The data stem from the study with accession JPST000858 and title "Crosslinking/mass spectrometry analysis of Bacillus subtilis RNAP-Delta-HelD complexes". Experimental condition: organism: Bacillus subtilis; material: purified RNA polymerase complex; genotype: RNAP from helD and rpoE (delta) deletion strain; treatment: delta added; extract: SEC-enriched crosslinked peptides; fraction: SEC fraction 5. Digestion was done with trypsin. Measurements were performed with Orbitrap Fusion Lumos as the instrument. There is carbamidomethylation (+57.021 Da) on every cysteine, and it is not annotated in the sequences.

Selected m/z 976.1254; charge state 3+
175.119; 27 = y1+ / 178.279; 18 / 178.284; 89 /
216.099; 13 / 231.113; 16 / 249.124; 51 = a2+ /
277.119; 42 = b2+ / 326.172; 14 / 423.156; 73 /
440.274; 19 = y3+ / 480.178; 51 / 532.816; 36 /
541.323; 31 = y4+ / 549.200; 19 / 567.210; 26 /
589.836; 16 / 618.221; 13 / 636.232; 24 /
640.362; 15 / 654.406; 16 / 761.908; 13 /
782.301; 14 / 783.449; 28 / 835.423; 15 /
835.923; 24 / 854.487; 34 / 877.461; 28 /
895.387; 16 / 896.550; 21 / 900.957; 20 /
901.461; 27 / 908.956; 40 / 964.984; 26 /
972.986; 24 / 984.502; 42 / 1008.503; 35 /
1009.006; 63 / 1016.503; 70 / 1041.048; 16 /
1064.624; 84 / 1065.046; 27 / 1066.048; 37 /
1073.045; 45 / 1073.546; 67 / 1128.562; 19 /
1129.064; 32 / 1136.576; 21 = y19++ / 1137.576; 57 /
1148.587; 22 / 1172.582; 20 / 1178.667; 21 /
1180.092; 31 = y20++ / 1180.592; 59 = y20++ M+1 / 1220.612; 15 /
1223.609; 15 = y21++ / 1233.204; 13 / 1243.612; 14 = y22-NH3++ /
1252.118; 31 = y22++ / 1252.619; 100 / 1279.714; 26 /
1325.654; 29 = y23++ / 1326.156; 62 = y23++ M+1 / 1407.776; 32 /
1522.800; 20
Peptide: EFFGSSQLSQFMDQNNPLSEVTHKR
Confidence: strong, 90%
Molecular formula: C127H192N36O42S; Calculated mass: 2925.3716 Da; Mass error: -5.9 ppm; Bond coverage: 8 of 24; Observed mass: 2925.354 Da; Residues the ladder does not order: E1-F2, Q7-V21, H23-K24